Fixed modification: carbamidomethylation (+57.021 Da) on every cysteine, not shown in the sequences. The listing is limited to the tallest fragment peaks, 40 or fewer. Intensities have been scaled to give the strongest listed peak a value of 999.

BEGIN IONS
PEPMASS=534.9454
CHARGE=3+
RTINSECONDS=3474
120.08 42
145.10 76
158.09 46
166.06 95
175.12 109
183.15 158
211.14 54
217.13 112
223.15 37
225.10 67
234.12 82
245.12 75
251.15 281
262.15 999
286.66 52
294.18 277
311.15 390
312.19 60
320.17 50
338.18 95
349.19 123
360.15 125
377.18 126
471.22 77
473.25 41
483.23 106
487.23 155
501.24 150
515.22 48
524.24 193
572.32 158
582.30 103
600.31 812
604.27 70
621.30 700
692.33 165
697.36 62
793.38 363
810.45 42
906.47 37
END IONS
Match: IHSYVPITAPFDSR (prob. 99%)
Theoretical neutral mass: 1601.8202 Da | Matched intensity: 92% | Backbone bonds with an ion: 12 of 13 | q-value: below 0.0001 | Protein's organism: Nitrospira moscoviensis | Neutral mass: 1601.814 Da | Order taken from the database: I1-H2
Peak identities:
120.08	Imm-F
158.09	y1-NH3
175.12	y1
183.15	internal-PI-CO
211.14	internal-PI
223.15	a2
225.10	internal-HS
245.12	y2-NH3
251.15	b2
262.15	y2
294.18	internal-PIT-H2O
311.15	y5 2+
312.19	internal-PIT
320.17	b3-H2O
338.18	b3
349.19	b6 2+
360.15	y3-NH3
377.18	y3
473.25	a4
483.23	b4-H2O
487.23	internal-HSYV
501.24	b4
524.24	y4
572.32	a5
582.30	b5-H2O
600.31	b5
604.27	y5-NH3
621.30	y5
692.33	y6
697.36	b6
793.38	y7
810.45	b7
906.47	y8

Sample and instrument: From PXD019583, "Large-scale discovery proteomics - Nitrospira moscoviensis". Organism: Nitrospira moscoviensis. Conditions of this sample: run type: fraction series; strain: M-1; genome: NZ_CP011801.1; material: cells; medium: NOB mineral salts medium with nitrite; setting: membrane bioreactor, steady state; extract: soluble protein fraction, high pH reversed-phase fractionated; fraction: high pH fraction 6. Proteins were subjected to digestion with trypsin. Instrument used: Q Exactive.